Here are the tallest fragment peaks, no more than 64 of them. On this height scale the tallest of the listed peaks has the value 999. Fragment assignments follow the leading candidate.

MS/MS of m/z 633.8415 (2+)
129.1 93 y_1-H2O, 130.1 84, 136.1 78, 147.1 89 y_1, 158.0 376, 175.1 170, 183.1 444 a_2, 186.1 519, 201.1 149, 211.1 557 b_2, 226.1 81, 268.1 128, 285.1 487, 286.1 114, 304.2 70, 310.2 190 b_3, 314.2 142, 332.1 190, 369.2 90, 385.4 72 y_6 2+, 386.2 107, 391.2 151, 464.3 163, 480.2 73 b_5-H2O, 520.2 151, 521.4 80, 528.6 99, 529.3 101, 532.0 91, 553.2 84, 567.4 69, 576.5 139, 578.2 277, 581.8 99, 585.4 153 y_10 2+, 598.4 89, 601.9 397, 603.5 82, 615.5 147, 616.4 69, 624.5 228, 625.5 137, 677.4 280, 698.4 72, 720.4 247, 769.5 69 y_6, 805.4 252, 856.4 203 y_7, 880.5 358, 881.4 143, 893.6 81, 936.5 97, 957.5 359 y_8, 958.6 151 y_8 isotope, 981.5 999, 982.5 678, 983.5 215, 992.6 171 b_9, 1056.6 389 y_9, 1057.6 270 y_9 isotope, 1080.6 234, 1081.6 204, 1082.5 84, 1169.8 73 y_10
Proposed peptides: {"PLVTSAEM[+15.9949]FKK": 0.99}
Chemical formula: C57H95N13O17S
Calculated monoisotopic mass: 1265.6690 Da
Mass error: -0.4 ppm
Explained intensity: 26%
Bonds covered: 7 of 10
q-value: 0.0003
Protein's organism: Ruminiclostridium cellulolyticum
Precursor neutral mass: 1265.668 Da
Residues the ladder does not order: A6-F9

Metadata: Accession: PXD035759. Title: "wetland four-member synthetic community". Recorded for this sample: organism: Ruminiclostridium cellulolyticum + Desulfovibrio vulgaris + Methanospirillum hungatei + Methanosaeta concilii; strain: H10 + Hildenborough + JF-1 + GP6; material: cells (quad-culture cell pellet); medium: modified VM medium with 10 g/L cellulose. Protease for the digest: trypsin. Run on LTQ Orbitrap Elite, fragmented with HCD. Fragments were measured at unit resolution, so match them within 0.5 m/z.